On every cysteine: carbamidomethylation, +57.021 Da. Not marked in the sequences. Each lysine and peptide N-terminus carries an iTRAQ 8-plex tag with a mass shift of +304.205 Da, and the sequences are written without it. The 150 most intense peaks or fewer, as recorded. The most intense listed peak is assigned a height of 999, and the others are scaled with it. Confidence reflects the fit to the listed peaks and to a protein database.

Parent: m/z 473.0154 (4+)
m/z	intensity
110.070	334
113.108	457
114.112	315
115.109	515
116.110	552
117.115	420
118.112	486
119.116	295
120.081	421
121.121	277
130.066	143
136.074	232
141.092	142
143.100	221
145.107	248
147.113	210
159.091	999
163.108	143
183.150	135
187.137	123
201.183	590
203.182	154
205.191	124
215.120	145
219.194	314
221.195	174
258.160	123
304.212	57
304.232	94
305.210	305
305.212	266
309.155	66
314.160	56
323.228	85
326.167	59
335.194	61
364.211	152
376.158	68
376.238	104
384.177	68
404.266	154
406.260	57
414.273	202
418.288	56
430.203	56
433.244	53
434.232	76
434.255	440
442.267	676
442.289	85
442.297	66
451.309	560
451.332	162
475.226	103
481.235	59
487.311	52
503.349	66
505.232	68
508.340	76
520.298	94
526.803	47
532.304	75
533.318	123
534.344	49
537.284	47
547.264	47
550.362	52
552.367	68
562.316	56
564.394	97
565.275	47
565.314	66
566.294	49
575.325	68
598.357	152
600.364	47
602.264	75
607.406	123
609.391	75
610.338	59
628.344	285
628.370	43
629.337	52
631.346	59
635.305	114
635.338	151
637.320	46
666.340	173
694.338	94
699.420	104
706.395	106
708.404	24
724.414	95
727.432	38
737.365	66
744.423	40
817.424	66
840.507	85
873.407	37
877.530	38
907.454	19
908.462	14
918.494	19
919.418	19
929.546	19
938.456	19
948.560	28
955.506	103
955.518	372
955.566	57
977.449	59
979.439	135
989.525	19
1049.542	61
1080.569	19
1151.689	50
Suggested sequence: HWVLDPIDGTK
Conf.: confident, 99%
Formula: C73[13C]14H137N21[15N]2O23
Calculated mass: 1888.0668 Da
Observed mass: 1888.032 Da
Explained peaks: 552.367 (y2), 609.391 (y3), 724.414 (y4), 442.267 (b1), 628.344 (b2), 727.432 (b3), 364.211 (b3²⁺), 840.507 (b4), 955.518 (b5), 526.803 (b6²⁺), 706.395 (y4-H2O), 610.338 (b2-H2O), 414.273 (a1), 600.364 (a2), 699.420 (a3), 110.070 (imm(H)), 159.091 (imm(W)), 305.212 (cleaved tag), 113.108 (tag reporter), 114.112 (tag reporter), 115.109 (tag reporter), 116.110 (tag reporter), 117.115 (tag reporter), 118.112 (tag reporter), 119.116 (tag reporter), 121.121 (tag reporter)

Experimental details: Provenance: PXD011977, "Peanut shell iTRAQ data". The origin of the sample is Arachis hypogaea. Sample details: run type: fraction series; material: shell; extract: high-pH reversed-phase peptide fraction; itraq channels: mixed treatment conditions. enzyme=trypsin. Acquisition instrument: TripleTOF 5600.